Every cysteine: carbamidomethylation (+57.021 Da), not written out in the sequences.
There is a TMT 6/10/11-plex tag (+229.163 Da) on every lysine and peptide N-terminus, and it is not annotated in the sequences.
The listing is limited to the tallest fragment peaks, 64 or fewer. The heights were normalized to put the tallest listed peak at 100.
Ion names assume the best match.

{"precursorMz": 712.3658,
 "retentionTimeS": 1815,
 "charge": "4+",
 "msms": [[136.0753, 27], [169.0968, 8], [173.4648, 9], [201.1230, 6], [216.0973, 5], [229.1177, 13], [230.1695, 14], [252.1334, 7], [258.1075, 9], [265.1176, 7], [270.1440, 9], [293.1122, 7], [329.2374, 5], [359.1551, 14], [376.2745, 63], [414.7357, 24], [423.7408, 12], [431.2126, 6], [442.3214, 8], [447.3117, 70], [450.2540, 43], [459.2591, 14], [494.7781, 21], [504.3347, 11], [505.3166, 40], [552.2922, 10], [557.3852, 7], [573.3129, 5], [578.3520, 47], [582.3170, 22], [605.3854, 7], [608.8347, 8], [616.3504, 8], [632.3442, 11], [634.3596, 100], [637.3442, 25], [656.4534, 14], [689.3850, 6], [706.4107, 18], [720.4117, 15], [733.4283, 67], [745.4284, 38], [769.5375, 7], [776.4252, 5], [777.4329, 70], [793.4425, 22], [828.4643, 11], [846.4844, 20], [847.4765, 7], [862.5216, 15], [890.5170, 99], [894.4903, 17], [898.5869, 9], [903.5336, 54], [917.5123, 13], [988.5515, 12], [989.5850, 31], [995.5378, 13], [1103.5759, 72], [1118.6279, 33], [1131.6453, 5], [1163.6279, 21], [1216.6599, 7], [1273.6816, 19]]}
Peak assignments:
ion	m/z
y(1) +K	376.2745
y(2) +A	447.3117
y(3) +M	578.3520
y(4) +Q	706.4107
y(5) +S	793.4425
y(6) +T	894.4903
y(7) +T	995.5378
y(9) +PA	1163.6279
y(9) 2+	582.3170
b(1) +V	329.2374
b(2) +L	442.3214
b(3) +Y	605.3854
b(4) +D	720.4117
b(5) +G	777.4329
b(6) +L	890.5170
b(7) +V	989.5850
b(8) +E	1118.6279
y(4)-NH3	689.3850
y(9)-H2O 2+	573.3129
a(6)	862.5216
internal-PA	169.0968
internal-VE-CO	201.1230
internal-SQ	216.0973
internal-VE	229.1177
internal-TPA-H2O	252.1334
internal-EY-CO	265.1176
internal-TPA	270.1440
internal-EY	293.1122
immonium Y	136.0753
cleaved tag	230.1695
Potential peptides:
#1 VLYDGLVEYEDGTPATTSQMAK, 99%
Modified residues: only the fixed ones
Backbone bonds with an ion: 16 of 21
Protein match: quinol--cytochrome-c reductase (CTHT_0059510, G0SES2)
Species: Chaetomium thermophilum
Observed mass: 2845.434 Da
Residues the ladder does not order: Y9-T13, P14-A15

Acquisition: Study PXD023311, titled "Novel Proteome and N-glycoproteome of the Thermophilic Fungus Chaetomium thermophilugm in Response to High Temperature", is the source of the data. Source species: Thermochaetoides thermophila. Conditions of this sample: strain: CGMCC 3.17990; material: mycelium; medium: CCM medium; time: 3 days growth; temperature: 30, 50 and 55 °C mixed in one TMT set; fraction: 11. Peptides were produced with trypsin as the protease. Fragmentation was carried out by HCD, with Q Exactive Plus as the instrument.